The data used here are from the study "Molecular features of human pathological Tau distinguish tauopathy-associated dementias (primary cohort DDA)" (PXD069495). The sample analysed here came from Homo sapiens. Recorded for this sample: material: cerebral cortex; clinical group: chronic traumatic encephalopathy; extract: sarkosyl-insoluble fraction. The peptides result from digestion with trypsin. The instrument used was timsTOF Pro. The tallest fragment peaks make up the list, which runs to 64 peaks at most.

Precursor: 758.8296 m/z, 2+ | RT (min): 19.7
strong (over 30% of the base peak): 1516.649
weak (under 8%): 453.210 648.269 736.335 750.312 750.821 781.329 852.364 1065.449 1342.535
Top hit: RYTC(+71.04)GEAPDYDR, 90%
Precursor mass error: +2.2 ppm
Explained intensity: 96%
Cleavages seen: 4 of 11
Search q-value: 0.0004
Protein: Glutathione S-transferase Mu 3 (GSTM3, P21266)
Protein positions: 36-47
Measured neutral mass: 1515.645 Da
Residues the ladder does not order: R1-E6, P8-D9, Y10-D11
Ion assignments:
  1516.65 parent
  453.21 y(3)
  750.31 parent-NH3++
  736.34 y(6)
  1342.54 b(11)
  781.33 b(6)
  852.36 b(7)
  648.27 y(5)-NH3